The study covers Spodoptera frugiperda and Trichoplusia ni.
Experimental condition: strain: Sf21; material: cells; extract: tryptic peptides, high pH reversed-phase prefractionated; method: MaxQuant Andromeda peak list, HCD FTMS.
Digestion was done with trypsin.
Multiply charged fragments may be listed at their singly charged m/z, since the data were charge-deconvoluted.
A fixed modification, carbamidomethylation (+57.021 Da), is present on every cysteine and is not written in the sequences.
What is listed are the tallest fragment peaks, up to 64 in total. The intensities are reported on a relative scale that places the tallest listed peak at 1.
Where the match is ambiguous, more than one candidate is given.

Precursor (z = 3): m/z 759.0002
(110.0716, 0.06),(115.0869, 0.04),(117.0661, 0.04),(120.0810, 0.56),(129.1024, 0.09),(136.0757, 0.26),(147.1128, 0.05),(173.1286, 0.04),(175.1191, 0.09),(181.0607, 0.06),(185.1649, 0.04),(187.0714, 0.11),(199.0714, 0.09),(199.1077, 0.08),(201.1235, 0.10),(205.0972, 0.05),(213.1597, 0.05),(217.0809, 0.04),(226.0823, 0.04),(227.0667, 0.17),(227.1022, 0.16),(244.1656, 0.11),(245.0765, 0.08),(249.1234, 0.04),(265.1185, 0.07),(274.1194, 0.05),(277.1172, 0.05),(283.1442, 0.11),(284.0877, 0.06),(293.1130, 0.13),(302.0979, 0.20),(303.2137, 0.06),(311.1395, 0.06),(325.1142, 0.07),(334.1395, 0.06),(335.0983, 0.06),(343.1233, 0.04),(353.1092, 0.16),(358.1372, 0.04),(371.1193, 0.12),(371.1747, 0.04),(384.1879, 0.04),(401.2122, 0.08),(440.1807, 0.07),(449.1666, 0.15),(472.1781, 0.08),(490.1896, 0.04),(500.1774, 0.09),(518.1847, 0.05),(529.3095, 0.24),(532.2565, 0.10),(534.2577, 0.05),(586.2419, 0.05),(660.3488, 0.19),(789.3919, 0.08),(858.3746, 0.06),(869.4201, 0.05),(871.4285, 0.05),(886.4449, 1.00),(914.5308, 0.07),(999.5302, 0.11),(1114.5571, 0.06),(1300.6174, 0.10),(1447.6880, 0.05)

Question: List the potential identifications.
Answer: EDGSFYEFGEDIPEMPERK
Confidence: almost certain, 99%

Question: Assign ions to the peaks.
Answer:
y1	147.1128
y2	303.2137
y4	529.3095
y5	660.3488
y6	789.3919
y7	886.4449
y8	999.5302
y9	1114.5571
y11	1300.6174
y12	1447.6880
b2	245.0765
b3	302.0979
y1-18	129.1024
y7-17	869.4201
b2-18	227.0667
b3-18	284.0877
b4-18	371.1193
b5-18	518.1847
a2	217.0809
internal GE	187.0714
internal PE-28	199.1077
internal FG	205.0972
internal PE	227.1022
internal EF-28	249.1234
internal YE-28	265.1185
internal EF	277.1172
internal FY-28	283.1442
internal YE	293.1130
internal FY	311.1395
internal EFG	334.1395
internal FYE	440.1807
internal FGED	449.1666
Imm-F	120.0810
Imm-Y	136.0757

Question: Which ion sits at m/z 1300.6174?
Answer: mz=1300.6174; ion=y11; description=the last 11 residues (GEDIPEMPERK), charge 1+

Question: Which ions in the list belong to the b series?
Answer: b2 and b3.

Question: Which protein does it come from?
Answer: Asparagine--tRNA ligase, cytoplasmic (LOC118274672, A0A2H1VNU9, Spodoptera frugiperda), residues 411 to 429.

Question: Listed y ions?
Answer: y1, y2, y4, y5, y6, y7, y8, y9, y11 and y12.